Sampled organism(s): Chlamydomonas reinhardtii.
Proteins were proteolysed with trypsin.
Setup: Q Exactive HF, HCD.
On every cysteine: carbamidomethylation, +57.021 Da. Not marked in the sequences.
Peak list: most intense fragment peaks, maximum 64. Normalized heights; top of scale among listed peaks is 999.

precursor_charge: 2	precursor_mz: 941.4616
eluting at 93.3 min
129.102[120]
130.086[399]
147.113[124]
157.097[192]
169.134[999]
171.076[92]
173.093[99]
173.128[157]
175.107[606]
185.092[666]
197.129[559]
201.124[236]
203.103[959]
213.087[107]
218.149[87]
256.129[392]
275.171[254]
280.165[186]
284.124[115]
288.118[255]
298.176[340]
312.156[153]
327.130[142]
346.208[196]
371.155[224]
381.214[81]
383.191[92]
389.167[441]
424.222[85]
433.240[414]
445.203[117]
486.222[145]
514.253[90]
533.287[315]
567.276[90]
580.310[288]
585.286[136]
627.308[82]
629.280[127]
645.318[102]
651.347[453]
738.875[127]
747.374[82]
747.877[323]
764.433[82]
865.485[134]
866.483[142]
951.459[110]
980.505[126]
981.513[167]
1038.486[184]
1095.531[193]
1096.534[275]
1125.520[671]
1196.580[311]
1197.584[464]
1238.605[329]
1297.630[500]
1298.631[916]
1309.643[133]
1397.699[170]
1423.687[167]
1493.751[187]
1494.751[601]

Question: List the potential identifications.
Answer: TTADPVTTDDTIAFSAGAK
Probability correct: 0.99
Not ruled out: n/a

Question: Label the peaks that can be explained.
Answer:
m/z 129.102: y1-H2O
m/z 130.086: y1-NH3
m/z 147.113: y1
m/z 169.134: int(PV-CO)
m/z 173.093: int(TA)
m/z 175.107: a2
m/z 185.092: b2-H2O
m/z 197.129: int(PV)
m/z 201.124: y2-NH3
m/z 203.103: b2
m/z 213.087: int(DP)
m/z 218.149: y2
m/z 256.129: b3-H2O
m/z 275.171: y3
m/z 280.165: int(PVT-H2O)
m/z 284.124: int(ADP)
m/z 288.118: int(TAD)
m/z 298.176: int(PVT)
m/z 312.156: int(DPV)
m/z 346.208: y4
m/z 371.155: b4-H2O
m/z 383.191: int(ADPV)
m/z 389.167: b4
m/z 433.240: y5
m/z 486.222: b5
m/z 514.253: int(PVTTD)
m/z 567.276: b6-H2O
m/z 580.310: y6
m/z 585.286: b6
m/z 629.280: int(PVTTDD)
m/z 651.347: y7
m/z 747.374: y15^2
m/z 764.433: y8
m/z 865.485: y9
m/z 866.483: y9 isotope
m/z 980.505: y10
m/z 1095.531: y11
m/z 1196.580: y12
m/z 1297.630: y13
m/z 1493.751: y15

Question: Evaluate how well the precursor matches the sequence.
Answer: The error is +4.4 ppm relative to the theoretical m/z of 941.4575.

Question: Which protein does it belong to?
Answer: Mastigoneme-like protein (Q8LRM7), residues 392 to 410 (shared; other genes: 1).

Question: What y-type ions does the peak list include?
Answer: y1, y2, y3, y4, y5, y6, y7, y8, y9, y10, y11, y12, y13 and y15.

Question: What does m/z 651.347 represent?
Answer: The annotation at m/z 651.347 is y7, which stands for the last 7 residues (AFSAGAK), charge 1+.